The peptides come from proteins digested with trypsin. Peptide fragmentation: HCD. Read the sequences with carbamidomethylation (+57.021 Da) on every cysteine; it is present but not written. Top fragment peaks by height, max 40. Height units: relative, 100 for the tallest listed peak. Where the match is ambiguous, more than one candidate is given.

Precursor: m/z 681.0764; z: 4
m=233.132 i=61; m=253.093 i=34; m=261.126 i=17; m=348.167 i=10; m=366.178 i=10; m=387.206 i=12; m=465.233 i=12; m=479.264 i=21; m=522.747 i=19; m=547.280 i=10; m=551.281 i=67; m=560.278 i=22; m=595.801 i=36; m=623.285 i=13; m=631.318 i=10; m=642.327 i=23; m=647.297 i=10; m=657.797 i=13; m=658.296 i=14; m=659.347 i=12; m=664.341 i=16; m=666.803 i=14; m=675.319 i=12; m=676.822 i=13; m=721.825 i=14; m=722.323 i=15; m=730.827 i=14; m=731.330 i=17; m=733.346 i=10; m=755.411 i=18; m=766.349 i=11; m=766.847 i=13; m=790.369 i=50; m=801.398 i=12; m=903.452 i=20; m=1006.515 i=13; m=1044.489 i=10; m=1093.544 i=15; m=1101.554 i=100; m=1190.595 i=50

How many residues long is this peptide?
27 residues long.

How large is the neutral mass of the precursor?
M = (m/z − 1.00728) × 4 = 2720.276 Da.

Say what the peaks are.
642.327 y6; 755.411 y7 +L; 1006.515 y10 +GGH; 1093.544 y11 +S; 547.280 y11^2; 1190.595 y12 +P; 595.801 y12^2; 631.318 y13^2 +A; 253.093 b2 +HD; 366.178 b3 +L; 479.264 b4 +L; 664.341 b6 +QG; 801.398 b7 +H; 465.233 b8^2 +Q; 1044.489 b9 +N[Deamidated]; 522.747 b9^2; 623.285 b12^2 +GSG; 666.803 b13^2 +S; 730.827 b14^2 +Q; 766.349 b15^2 +A; 348.167 b3-18; 657.797 b13-18^2; 721.825 b14-18^2; 722.323 b14-17^2; 676.822 p-17^4; 658.296 b13-18^2 13C; 731.330 b14^2 13C; 766.847 b15^2 13C

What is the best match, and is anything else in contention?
{"HDLLQGHQN[Deamidated]GSGSQAPSGGHLYGFGAK": "very high, 98%"}
Another precursor seems to contribute: M[Oxidation]LPTLGGEEGVSR [z=2] - 261.126 b2; 733.346 y7; 790.369 y8; 903.452 y9; 1101.554 y11